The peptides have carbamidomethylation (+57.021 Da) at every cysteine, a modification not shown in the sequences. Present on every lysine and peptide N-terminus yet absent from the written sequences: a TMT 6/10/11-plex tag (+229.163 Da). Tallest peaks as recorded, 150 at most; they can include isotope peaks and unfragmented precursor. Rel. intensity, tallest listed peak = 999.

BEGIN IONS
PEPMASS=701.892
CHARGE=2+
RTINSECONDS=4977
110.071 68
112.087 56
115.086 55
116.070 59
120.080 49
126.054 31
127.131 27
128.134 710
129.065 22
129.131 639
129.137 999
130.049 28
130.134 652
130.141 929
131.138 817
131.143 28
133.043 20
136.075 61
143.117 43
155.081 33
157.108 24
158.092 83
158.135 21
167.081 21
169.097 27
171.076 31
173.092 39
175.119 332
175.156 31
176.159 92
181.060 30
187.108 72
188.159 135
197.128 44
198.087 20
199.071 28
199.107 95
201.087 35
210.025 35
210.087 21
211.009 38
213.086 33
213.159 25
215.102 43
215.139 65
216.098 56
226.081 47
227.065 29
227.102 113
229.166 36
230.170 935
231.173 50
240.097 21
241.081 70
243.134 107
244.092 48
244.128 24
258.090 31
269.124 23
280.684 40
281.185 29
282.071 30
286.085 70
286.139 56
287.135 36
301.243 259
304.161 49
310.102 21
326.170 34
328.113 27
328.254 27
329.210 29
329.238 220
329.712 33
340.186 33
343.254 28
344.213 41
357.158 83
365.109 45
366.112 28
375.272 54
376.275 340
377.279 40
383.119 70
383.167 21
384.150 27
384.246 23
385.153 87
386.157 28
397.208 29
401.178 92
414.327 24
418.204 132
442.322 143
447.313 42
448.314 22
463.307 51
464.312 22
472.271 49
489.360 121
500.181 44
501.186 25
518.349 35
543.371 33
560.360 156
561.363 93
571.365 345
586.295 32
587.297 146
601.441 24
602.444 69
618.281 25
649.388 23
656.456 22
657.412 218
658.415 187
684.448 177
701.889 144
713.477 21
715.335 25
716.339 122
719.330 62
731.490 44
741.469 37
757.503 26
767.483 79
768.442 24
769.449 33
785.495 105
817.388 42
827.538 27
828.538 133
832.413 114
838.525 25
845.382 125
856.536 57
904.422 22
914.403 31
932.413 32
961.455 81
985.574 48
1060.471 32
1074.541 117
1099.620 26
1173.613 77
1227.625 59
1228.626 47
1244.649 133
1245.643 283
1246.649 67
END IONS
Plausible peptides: {"VLELTAENER": "99%"}
Bond coverage: 9 of 9
Protein: CCAAT/enhancer-binding protein beta (CEBPB, P17676)
Position in protein: 303-312
Species: Homo sapiens
Measured neutral mass: 1401.769 Da
Marked peaks: 175.119 -> y1 +R, 304.161 -> y2 +E, 418.204 -> y3 +N, 618.281 -> y5 +AE, 719.330 -> y6 +T, 832.413 -> y7 +L, 961.455 -> y8 +E, 1074.541 -> y9 +L, 329.238 -> b1 +V, 442.322 -> b2 +L, 571.365 -> b3 +E, 684.448 -> b4 +L, 785.495 -> b5 +T, 856.536 -> b6 +A, 985.574 -> b7 +E, 1099.620 -> b8 +N, 157.108 -> y1-H2O, 158.092 -> y1-NH3, 287.135 -> y2-NH3, 401.178 -> y3-NH3, 767.483 -> b5-H2O, 838.525 -> b6-H2O, 301.243 -> a1, 414.327 -> a2, 543.371 -> a3, 656.456 -> a4, 757.503 -> a5, 828.538 -> a6, 701.889 -> precursor²⁺, 112.087 -> imm R-NH3, 230.170 -> cleaved tag, 127.131 -> reporter ion, 128.134 -> reporter ion, 129.131 -> reporter ion, 129.137 -> reporter ion, 130.134 -> reporter ion, 130.141 -> reporter ion, 131.138 -> reporter ion, 131.143 -> reporter ion, 231.173 -> cleaved tag iso1

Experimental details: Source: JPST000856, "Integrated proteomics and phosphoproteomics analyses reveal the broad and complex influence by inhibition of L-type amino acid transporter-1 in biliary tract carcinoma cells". The material is from Homo sapiens. Sample conditions: strain: KKU-213; material: biliary tract cancer cells; extract: whole proteome. Digestion was done with trypsin. What were the spectra measured on? Q Exactive.